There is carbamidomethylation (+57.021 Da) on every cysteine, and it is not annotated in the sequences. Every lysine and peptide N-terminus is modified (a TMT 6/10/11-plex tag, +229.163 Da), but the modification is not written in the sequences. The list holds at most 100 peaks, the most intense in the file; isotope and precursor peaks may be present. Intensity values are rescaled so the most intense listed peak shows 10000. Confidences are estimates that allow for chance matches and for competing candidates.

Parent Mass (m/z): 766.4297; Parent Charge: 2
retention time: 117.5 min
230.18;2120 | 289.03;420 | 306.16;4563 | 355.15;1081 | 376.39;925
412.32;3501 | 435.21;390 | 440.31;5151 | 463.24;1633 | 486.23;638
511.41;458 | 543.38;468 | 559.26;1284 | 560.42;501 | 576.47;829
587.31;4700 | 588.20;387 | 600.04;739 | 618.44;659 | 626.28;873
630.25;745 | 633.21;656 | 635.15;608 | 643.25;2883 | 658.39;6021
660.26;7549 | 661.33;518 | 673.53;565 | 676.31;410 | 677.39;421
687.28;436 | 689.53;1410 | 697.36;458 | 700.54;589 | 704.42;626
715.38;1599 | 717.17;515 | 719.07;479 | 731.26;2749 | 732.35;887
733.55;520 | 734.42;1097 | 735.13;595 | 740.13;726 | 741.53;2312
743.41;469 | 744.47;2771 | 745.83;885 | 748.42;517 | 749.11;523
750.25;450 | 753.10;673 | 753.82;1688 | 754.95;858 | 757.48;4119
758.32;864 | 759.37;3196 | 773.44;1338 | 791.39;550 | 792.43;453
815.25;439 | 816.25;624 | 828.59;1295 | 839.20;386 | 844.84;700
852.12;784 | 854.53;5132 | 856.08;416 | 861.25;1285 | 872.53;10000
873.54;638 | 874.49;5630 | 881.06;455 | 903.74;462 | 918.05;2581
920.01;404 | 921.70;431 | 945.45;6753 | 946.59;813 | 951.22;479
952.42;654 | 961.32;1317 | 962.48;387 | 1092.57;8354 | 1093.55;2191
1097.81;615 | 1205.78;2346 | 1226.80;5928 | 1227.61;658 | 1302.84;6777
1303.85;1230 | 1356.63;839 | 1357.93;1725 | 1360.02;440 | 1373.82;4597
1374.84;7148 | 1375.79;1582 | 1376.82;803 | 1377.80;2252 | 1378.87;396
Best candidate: PIFATLPQEMR [confident]
Calculated monoisotopic mass: 1530.8431 Da
Precursor error: +1.1 ppm
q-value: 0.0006
Source protein: Hydroxylamine reductase (PAPYR_8970, A0ABQ8U9F8)
Taxon: Paratrimastix pyriformis
Order taken from the database: P1-I2, P7-Q8, M10-R11
Peak annotations: y2 306.16, y3 435.21, y5 660.26, y6 773.44, y7 874.49, y8 945.45, y9 1092.57, b2 440.31, b3 587.31, b4 658.39, b5 759.37, b6 872.53, b9 1226.80, y2-NH3 289.03, y5-NH3 643.25, b5-H2O 741.53, b6-H2O 854.53, a2 412.32, a3 559.26, precursor-H2O 2+ 757.48, b3 iso1 588.20, y5 iso1 661.33, b6 iso1 873.54, y8 iso1 946.59, y9 iso1 1093.55, b9 iso1 1227.61

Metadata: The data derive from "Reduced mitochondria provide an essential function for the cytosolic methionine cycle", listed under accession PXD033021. organism=Paratrimastix pyriformis. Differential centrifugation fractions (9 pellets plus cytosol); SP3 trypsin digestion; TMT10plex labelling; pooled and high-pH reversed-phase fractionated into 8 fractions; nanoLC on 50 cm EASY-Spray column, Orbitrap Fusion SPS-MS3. Experimental condition: material: cells; tmt channels: differential centrifugation subcellular fractions (LOPIT). Digestion enzyme: trypsin. Instrument: Orbitrap Fusion (fragmentation by CID). Fragment masses are of low resolution, good to about 0.5 m/z.